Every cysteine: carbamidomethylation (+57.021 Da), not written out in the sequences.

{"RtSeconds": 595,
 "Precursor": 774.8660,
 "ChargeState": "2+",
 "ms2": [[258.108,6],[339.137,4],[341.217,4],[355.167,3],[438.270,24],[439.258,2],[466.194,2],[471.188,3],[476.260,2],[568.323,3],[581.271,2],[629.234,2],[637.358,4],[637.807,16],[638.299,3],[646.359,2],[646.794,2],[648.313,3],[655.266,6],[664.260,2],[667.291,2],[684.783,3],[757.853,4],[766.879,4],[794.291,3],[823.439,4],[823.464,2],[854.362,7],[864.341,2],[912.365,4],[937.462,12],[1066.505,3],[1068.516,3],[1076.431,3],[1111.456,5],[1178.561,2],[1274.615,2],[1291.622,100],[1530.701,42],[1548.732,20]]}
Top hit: QEPQEDGQAQPPPK
Certainty: 0.99
Competing matches: none in contention
Theoretical neutral mass: 1547.7216 Da; Error: -2.7 ppm; Explained intensity: 58%; Backbone bonds with an ion: 6 of 13; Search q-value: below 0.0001; From protein: DNA ligase (LIG1, A0A3S5ZPU0); Location: 360-373; Taxon: Bos taurus; Order not fixed by the main ion series: Q1-E2, P3-Q4, D6-Q8, A9-Q10, P12-K14
Matched peaks: b2 (258.108); y3 (341.217); y4 (438.270); b4-NH3 (466.194); y6 (637.358); y12-NH3++ (637.807); int. PQEDGQ (655.266); b8 (912.365); y9 (937.462); y10 (1066.505); b10 (1111.456); y12-NH3 (1274.615); y12 (1291.622)

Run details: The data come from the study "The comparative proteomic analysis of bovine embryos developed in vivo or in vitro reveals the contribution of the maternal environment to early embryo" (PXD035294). In terms of species, the sample is from Bos taurus. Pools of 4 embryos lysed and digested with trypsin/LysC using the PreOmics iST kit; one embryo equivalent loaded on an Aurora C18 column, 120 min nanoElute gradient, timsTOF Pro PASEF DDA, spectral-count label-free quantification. Conditions of this sample: material: pool of 4 embryos; time: 8-12 cell stage. Proteins were digested with trypsin. The measurements were made on timsTOF.